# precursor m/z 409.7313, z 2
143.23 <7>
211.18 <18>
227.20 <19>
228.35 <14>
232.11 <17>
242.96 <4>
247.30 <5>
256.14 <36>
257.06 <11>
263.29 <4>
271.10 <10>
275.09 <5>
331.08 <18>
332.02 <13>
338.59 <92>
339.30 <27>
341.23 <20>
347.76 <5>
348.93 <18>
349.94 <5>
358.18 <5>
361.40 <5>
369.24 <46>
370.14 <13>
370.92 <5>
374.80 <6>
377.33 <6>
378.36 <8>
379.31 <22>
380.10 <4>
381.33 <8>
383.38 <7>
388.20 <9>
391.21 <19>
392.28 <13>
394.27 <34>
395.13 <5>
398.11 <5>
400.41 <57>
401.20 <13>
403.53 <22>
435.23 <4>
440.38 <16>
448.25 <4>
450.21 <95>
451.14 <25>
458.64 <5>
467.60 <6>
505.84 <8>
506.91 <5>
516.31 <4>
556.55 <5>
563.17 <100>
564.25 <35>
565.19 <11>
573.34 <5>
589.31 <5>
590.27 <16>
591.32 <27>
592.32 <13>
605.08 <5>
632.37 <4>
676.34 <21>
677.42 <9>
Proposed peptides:
#1 AAILAM[+15.9949]GR [very high]
Mods: oxidation on M6
Chemical formula: C34H63N11O10S
Monoisotopic mass: 817.4480 Da
Matched intensity: 55%
Bond coverage: 5 of 7
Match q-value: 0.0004
Taxon: Ceratopteris richardii
Precursor neutral mass: 817.448 Da
Residues the ladder does not order: G7-R8
Matched peaks:
mz,ion
232.11,y2
256.14,b3
338.59,y6(2+)
341.23,a4
369.24,b4
370.14,b4 M+1
379.31,y3
400.41,precursor-H2O(2+)
440.38,b5
450.21,y4
451.14,y4 M+1
563.17,y5
564.25,y5 M+1
676.34,y6
677.42,y6 M+1

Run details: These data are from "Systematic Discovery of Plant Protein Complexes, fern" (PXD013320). Taxon: Ceratopteris richardii. Sample conditions: run type: fraction series; material: frond extract; extract: native extract, size exclusion chromatography. Digestion of the proteins employed trypsin. Instrument | Orbitrap Fusion. Expect fragment mass errors of up to 0.5 m/z.